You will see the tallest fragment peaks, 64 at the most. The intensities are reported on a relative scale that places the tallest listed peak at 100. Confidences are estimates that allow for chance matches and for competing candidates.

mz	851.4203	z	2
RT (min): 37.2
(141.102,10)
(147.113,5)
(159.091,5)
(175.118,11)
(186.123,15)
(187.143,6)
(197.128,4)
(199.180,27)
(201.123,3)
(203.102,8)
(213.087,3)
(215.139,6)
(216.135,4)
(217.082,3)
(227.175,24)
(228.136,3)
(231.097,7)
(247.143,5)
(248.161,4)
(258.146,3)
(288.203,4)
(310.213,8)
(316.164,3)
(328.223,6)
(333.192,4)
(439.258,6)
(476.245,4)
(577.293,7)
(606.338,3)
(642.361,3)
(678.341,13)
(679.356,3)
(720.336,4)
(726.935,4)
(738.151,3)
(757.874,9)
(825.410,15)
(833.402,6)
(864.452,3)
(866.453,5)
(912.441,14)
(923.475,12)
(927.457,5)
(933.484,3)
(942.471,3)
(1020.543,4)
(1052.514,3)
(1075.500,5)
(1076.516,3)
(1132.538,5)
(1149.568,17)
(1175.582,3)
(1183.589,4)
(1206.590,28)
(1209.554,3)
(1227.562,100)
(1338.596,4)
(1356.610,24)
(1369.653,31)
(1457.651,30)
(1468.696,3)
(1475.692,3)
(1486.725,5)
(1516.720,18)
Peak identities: y1 +R (175.118), y6 (606.338), y8 +PY (866.453), y9 +G (923.475), y10 +E (1052.514), y11 +P (1149.568), y12 +G (1206.590), y13 +Y (1369.653), y14 +F (1516.720), b1 +[+57.0215]-K (186.123), b2 +F (333.192), y11-NH3 (1132.538), b2-NH3 (316.164)
Hits: {"[+57.0215]-KFYGPEGPYGVFAGR": "65%", "K[+57.0215]FYGPEGPYGVFAGR": "20%"}
Protein match: Membrane-associated progesterone receptor component 1 (PGRMC1, O00264) | Residues: 105-119 | Species: Homo sapiens | Observed mass: 1700.826 Da

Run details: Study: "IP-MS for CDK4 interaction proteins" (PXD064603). Sample organism: Homo sapiens. Flag immunoprecipitation-mass spectrometry was used to find proteins that interact with CDK4, seeking deubiquitinases that control CDK4 stability. HEK-293T cells were transfected with Flag-tagged CDK4 or an empty Flag vector and the anti-Flag pull-downs were compared. Cleavage enzyme: trypsin. The mass spectrometer used was Orbitrap Fusion Lumos, with HCD as the fragmentation method.